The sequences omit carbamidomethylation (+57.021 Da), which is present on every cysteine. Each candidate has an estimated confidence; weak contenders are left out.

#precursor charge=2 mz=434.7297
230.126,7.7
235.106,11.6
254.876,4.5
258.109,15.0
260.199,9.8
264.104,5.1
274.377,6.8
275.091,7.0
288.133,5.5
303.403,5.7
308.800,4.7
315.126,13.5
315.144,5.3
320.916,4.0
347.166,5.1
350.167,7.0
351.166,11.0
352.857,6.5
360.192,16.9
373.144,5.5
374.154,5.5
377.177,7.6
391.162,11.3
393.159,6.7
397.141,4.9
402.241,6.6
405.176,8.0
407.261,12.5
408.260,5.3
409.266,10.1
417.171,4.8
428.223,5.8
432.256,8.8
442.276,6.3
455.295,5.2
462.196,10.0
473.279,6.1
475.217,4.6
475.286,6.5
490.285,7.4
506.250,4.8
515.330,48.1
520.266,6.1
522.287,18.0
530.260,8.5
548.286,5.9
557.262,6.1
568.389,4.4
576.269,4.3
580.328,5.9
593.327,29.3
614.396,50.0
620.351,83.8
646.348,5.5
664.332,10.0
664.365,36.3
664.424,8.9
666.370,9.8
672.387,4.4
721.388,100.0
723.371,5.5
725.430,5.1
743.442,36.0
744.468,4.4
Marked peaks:
y2: 260.199
y3: 407.261
y4: 522.287
y5: 593.327
y6: 664.365
y7: 721.388
b4: 347.166
b5: 462.196
y6-H2O: 646.348
int(AAD): 258.109
int(GAAD): 315.126
int(AADF): 405.176
Ranking:
- FGAADFLK (confidence 99%)
Elemental formula: C42H61N9O11; Calculated monoisotopic mass: 867.4491 Da; Bond coverage: 6 of 7; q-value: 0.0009; Protein's organism: Caulobacter vibrioides; Observed mass: 867.445 Da; Peptide ends: one end was not made by the enzyme

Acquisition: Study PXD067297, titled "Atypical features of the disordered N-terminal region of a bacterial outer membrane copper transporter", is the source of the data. The sample was prepared from Caulobacter vibrioides NA1000. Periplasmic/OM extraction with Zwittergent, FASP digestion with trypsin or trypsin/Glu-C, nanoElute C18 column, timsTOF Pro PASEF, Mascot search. Sample conditions: strain: NA1000; medium: PYE. For digestion, trypsin was used. Spectra were acquired on timsTOF Pro.